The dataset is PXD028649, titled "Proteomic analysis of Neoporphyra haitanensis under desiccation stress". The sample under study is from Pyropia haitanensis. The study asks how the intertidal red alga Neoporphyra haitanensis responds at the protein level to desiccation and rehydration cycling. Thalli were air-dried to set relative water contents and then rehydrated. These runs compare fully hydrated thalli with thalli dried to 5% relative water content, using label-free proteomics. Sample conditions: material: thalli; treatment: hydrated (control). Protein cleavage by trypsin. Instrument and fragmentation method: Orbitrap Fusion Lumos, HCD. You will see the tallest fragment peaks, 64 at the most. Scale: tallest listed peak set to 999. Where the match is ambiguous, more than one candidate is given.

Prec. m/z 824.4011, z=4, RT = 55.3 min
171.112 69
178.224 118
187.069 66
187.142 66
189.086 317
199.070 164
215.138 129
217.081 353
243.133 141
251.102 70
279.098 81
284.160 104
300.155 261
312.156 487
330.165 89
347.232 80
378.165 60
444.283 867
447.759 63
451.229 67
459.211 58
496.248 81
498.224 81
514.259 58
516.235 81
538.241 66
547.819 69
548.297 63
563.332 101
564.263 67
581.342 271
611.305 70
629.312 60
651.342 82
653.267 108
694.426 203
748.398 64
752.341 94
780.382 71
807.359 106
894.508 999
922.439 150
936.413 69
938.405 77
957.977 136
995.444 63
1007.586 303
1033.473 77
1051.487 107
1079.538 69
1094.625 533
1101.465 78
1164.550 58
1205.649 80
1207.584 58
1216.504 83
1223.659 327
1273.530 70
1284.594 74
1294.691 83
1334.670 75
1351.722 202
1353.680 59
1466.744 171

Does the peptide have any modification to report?
No.

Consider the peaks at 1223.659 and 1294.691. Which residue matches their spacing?
They sit 71.032 apart, and that matches alanine (A) (residue mass 71.037).

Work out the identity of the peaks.
347.23 y(3) +SIK, 444.28 y(4) +P, 581.34 y(5) +H, 694.43 y(6) +L, 894.51 y(8) +AE, 447.76 y(8)^2+, 1007.59 y(9) +I, 1094.63 y(10) +S, 547.82 y(10)^2+, 1223.66 y(11) +E, 1294.69 y(12) +A, 1351.72 y(13) +G, 1466.74 y(14) +D, 957.98 y(18)^2+, 1079.54 y(20)^2+ +KD, 217.08 b(2) +DT, 330.17 b(3) +I, 459.21 b(4) +E, 516.24 b(5) +G, 629.31 b(6) +L, 563.33 y(5)-H2O, 1205.65 y(11)-H2O, 1334.67 y(13)-NH3, 199.07 b(2)-H2O, 312.16 b(3)-H2O, 498.22 b(5)-H2O, 611.31 b(6)-H2O, 189.09 a(2), 171.11 internal-GL, 215.14 internal-TI, 243.13 internal-IE, 251.10 internal-SY, 279.10 internal-DY, 300.16 internal-IEG, 378.17 internal-VDY, 451.23 internal-AELH

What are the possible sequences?
DTIEGLVDYMKDPTSYDGAESIAELHPSIK
Estimated probability: 99%